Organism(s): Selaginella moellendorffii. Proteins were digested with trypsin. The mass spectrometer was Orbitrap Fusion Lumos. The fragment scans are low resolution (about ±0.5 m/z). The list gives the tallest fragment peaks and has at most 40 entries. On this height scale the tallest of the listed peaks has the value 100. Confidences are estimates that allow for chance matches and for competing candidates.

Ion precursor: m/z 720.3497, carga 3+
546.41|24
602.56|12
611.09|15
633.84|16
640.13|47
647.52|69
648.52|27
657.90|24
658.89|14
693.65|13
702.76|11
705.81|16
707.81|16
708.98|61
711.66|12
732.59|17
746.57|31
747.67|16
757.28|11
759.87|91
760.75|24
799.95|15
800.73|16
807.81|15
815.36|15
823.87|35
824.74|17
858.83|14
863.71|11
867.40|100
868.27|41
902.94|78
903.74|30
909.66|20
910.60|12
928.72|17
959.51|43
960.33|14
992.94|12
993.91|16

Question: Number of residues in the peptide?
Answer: The peptide has 17 residues.

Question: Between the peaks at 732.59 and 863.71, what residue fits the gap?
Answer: They sit 131.12 apart, and that matches methionine (M) (residue mass 131.04).

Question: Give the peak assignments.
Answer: 546.41 y4, 647.52 y5 +T, 746.57 y6 +V, 909.66 y7 +Y, 732.59 b6, 863.71 b7 +M, 757.28 b12(2+), 807.81 b13(2+) +T, 928.72 b15(2+) +NQ, 648.52 y5 iso1, 747.67 y6 iso1, 910.60 y7 iso1

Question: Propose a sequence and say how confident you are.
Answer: VKDYLLMEEEYVTNQER, 99%

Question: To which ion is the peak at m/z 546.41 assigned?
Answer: The ion at m/z 546.41 is y4, corresponding to the last 4 residues (NQER), charge 1+.

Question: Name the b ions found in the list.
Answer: b6, b7, b12, b13 and b15.

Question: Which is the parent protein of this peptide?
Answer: AAA+ ATPase domain-containing protein (SELMODRAFT_267030, D8R6E7), residues 72 to 88.